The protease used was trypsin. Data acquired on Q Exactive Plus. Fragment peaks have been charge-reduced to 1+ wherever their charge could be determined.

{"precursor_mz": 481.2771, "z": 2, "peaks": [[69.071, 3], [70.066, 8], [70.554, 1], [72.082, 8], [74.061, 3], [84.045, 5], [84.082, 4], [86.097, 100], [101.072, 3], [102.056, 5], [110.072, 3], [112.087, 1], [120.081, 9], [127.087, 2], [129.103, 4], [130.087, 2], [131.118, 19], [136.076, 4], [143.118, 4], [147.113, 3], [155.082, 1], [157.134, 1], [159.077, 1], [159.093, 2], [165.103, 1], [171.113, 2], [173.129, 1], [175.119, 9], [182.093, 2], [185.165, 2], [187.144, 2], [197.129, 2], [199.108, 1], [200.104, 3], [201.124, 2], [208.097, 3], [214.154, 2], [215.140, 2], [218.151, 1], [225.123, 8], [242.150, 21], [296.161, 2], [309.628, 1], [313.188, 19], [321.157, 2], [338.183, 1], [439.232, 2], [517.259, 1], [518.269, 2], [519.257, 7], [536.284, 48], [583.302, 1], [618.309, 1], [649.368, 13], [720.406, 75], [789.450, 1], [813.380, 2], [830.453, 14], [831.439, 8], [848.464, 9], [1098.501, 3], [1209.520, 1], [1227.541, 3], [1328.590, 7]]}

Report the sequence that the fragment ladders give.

The precursor ion (m/z 481.2771, charge 2+) has a neutral mass of 960.540 Da.

y ladder as read from the C-terminus, with water plus a proton (19.018) as the base:
y1 175.119: +156.101 = R
y2 338.183: +163.064 = Y
y3 439.232: +101.049 = T
y4 536.284: +97.052 = P
y5 649.368: +113.084 = L/I
y6 720.406: +71.038 = A
y7 848.464: +128.058 = Q
Subtracting the last y ion from MH+: 113.08 = L/I

b ladder as read from the N-terminus, with a proton (1.007) as the base:
b2 242.150: +241.143 = tentatively L/I + Q, order unknown
b3 313.188: +71.038 = A

Matched peptide: IQALPTYR. Calculated mass: 960.539 Da. Caveat: nothing in these steps tells L from I.

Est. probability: 99%
Peak assignments: [(86.097, "L/I immonium"), (720.406, "y6"), (536.284, "y4"), (242.150, "b2"), (313.188, "b3"), (830.453, "y7-18"), (649.368, "y5"), (175.119, "y1"), (848.464, "y7"), (831.439, "y7-17"), (70.066, "P immonium"), (225.123, "b2-17"), (519.257, "y4-17"), (84.045, "Q-17 immonium"), (136.076, "Y immonium"), (101.072, "Q immonium"), (74.061, "T immonium"), (200.104, "internal QA"), (214.154, "a2"), (518.269, "y4-18"), (171.113, "internal PT-28"), (439.232, "y3"), (321.157, "y2-17"), (296.161, "b3-17"), (338.183, "y2"), (112.087, "R-17 immonium"), (199.108, "internal PT")]